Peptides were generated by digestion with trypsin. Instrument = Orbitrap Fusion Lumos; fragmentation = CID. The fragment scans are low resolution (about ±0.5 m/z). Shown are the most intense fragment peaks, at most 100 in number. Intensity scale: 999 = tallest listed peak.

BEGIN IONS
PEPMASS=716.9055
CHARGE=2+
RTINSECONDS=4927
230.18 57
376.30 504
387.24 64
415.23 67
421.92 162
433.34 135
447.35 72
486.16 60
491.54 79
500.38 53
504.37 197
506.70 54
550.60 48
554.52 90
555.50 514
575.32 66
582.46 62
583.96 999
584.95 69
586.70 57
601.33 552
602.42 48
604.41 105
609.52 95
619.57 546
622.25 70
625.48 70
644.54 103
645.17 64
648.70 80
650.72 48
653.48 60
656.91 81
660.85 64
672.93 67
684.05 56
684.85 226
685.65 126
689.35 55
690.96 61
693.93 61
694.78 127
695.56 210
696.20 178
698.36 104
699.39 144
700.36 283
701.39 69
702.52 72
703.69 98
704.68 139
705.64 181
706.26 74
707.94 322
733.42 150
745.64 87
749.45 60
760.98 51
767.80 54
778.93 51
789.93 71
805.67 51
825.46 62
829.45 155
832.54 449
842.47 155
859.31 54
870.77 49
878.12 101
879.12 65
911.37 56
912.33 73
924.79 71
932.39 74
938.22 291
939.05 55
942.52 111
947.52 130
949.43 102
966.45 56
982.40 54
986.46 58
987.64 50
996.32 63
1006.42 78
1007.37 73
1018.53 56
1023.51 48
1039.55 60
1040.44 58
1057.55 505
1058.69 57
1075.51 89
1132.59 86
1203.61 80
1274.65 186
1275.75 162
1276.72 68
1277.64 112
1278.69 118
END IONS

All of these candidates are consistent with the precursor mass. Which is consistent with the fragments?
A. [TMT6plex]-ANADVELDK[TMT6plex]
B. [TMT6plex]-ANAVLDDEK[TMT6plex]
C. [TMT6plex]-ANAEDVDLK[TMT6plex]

A, peptide [TMT6plex]-ANADVELDK[TMT6plex]. The number of matched b and y ions is 15 for A, 9 for B and 10 for C.

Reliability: firm
Assignments: 376.30 is y1, 387.24 is a2, 415.23 is b2, 601.33 is b4, 602.42 is b4 iso1, 604.41 is y3, 700.36 is b5, 701.39 is b5 iso1, 707.94 is precursor-H2O^2, 733.42 is y4, 829.45 is b6, 832.54 is y5, 942.52 is b7, 947.52 is y6, 1018.53 is y7, 1039.55 is b8-H2O, 1057.55 is b8, 1058.69 is b8 iso1, 1132.59 is y8